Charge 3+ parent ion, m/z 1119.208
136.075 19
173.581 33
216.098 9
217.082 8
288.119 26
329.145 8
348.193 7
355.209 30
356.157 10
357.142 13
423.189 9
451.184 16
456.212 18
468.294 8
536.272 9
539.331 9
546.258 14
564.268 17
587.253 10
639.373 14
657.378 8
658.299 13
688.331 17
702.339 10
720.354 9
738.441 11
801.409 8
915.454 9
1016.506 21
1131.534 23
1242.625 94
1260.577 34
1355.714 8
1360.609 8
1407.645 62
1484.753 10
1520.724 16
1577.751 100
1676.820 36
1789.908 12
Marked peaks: 355.209 [y3] | 468.294 [y4] | 539.331 [y5] | 688.331 [y6] | 801.409 [y7] | 915.454 [y8] | 1016.506 [y9] | 1131.534 [y10] | 1260.577 [y11] | 1407.645 [y12] | 1520.724 [y13] | 1577.751 [y14] | 1676.820 [y15] | 1789.908 [y16] | 216.098 [b2] | 356.157 [b4-H2O] | 357.142 [b4-NH3] | 456.212 [b5-NH3] | 587.253 [b6-NH3] | 217.082 [SE internal] | 288.119 [EAS internal] | 329.145 [QEA internal] | 348.193 [AYL internal] | 451.184 [SEAY internal] | 136.075 [Y immonium]
Putative peptide: QSSAVMALQEASEAYLVGLFEDTNLC(mmts)AIHAK
Estimated confidence: almost certain, 99%
Other contenders: none found
Modifications: methylthio (MMTS) blocking on C26
Molecular formula: C145H231N37O48S3
Bond coverage: 15 of 30
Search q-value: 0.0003
Measured neutral mass: 3354.602 Da
Peptide ends: one end was not made by the enzyme

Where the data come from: The sample was sourced from Mus musculus. Protein digestion was performed with trypsin. The fragmentation method was HCD, and the measurements were made on Orbitrap Fusion ETD.